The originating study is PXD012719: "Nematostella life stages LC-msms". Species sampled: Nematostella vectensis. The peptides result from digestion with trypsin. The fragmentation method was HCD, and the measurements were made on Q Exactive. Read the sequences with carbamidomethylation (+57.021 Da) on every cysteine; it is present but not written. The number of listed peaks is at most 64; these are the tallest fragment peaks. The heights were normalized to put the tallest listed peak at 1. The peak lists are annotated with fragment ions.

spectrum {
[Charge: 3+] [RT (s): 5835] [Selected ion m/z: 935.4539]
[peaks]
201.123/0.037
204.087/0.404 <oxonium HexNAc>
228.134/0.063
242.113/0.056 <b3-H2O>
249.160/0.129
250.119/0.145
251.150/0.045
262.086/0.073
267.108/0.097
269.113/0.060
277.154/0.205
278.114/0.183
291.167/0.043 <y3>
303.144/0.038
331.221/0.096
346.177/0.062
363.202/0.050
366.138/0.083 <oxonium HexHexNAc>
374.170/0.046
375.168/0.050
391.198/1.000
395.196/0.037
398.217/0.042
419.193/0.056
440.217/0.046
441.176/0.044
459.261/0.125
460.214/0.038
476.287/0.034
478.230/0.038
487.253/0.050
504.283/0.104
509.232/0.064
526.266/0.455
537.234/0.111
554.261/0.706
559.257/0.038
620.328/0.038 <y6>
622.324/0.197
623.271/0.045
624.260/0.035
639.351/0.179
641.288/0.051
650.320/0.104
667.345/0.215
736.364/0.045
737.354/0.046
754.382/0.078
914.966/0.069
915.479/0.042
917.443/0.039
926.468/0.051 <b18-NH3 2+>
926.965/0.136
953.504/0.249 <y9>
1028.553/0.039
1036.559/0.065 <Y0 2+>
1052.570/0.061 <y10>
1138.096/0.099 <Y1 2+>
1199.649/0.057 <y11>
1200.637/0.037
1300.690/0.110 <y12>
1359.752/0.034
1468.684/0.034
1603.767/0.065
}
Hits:
1) GTTVSVNITFVPHVTLDSGK, glycosylated (about 730 Da of glycan, composition uncertain), taking the precursor as the M+2 isotope peak (confidence 0.90)